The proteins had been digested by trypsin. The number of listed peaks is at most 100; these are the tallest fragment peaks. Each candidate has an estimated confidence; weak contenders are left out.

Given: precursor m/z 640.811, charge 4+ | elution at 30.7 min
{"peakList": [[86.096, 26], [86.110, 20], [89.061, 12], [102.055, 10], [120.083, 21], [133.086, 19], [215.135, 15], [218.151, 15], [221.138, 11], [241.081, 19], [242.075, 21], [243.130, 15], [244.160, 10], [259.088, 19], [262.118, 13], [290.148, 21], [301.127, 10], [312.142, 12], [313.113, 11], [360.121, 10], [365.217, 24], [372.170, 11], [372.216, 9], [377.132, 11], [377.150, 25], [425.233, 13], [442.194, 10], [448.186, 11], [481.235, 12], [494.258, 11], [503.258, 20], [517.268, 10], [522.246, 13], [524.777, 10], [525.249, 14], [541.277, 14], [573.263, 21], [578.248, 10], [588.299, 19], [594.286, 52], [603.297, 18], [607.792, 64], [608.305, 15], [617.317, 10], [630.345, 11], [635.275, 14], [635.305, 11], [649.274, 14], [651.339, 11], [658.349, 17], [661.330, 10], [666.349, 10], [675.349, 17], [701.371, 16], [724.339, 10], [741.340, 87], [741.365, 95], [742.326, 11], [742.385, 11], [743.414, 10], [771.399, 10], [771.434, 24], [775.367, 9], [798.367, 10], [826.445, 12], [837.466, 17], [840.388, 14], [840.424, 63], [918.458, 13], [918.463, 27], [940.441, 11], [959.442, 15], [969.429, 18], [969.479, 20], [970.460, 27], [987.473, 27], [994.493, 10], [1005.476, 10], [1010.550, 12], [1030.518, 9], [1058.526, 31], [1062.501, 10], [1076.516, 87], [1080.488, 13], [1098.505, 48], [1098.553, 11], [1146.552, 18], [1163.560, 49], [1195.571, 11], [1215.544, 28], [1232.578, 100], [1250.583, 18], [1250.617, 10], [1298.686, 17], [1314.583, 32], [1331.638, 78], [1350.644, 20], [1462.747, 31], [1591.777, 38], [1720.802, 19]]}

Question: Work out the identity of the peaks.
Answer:
- L/I immonium, 86.096
- E immonium, 102.055
- F immonium, 120.083
- y2, 218.151
- int(FN), 262.118
- y3, 365.217
- b9++, 503.258
- y5, 594.286
- a6, 630.345
- b6, 658.349
- y6-NH3, 724.339
- y6, 741.365
- b7, 771.434
- y7, 840.424
- b8, 918.463
- y8, 969.479
- y18++, 987.473
- b9, 1005.476
- b10-H2O, 1058.526
- b10, 1076.516
- y9-H2O, 1080.488
- y9, 1098.505
- b11-NH3, 1146.552
- b11, 1163.560
- b12-H2O, 1232.578
- b12, 1250.583
- b13-H2O, 1331.638
- b14, 1462.747
- b15, 1591.777
- b16, 1720.802

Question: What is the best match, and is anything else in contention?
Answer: AQLHHAIM[+15.9949]SASSVIEEVFNDFAK
Confidence: very likely, 90%
Close rivals: AQLHHAIMSSSSVIEEVFNDFAK, long shot, 10%
More than one sequence is compatible with the scan.

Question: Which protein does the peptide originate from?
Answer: 2-oxoacid:ferredoxin oxidoreductase subunit alpha (HGK51_05280, A0ABD7CCW7, Helicobacter pylori), residues 229 to 251 (shared; other genes: 24).

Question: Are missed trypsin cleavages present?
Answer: None present.

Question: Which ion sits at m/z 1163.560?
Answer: Ion: b11. m/z: 1163.560. Corresponds to the first 11 residues (AQLHHAIMSAS), charge 1+.